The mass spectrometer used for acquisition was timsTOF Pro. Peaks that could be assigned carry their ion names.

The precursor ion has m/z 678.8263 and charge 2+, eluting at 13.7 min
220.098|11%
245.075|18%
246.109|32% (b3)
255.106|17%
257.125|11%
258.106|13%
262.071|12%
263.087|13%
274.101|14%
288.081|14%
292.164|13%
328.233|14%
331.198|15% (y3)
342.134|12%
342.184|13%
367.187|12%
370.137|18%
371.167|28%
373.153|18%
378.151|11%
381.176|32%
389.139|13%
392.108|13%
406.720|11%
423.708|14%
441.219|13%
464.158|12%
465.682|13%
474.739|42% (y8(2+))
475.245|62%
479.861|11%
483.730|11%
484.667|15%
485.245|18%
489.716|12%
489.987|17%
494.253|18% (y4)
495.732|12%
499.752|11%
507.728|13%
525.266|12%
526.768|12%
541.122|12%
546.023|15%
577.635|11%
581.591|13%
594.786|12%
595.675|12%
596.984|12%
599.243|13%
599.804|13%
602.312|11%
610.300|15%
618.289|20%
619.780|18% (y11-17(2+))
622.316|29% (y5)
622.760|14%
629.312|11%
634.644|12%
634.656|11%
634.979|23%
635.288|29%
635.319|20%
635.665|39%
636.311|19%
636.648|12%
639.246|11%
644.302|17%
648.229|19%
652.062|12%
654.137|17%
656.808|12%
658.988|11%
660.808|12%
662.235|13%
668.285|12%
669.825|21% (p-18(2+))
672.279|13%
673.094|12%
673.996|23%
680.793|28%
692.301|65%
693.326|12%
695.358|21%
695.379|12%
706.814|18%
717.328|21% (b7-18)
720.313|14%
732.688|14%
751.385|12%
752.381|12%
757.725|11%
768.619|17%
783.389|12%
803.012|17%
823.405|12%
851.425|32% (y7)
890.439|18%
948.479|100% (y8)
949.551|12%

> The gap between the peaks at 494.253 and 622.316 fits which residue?
The peaks are 128.063 apart, matching glutamine (Q) with residue mass 128.059.

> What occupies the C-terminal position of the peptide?
K = lysine.

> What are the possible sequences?
TGSYPTQQYPSK 99%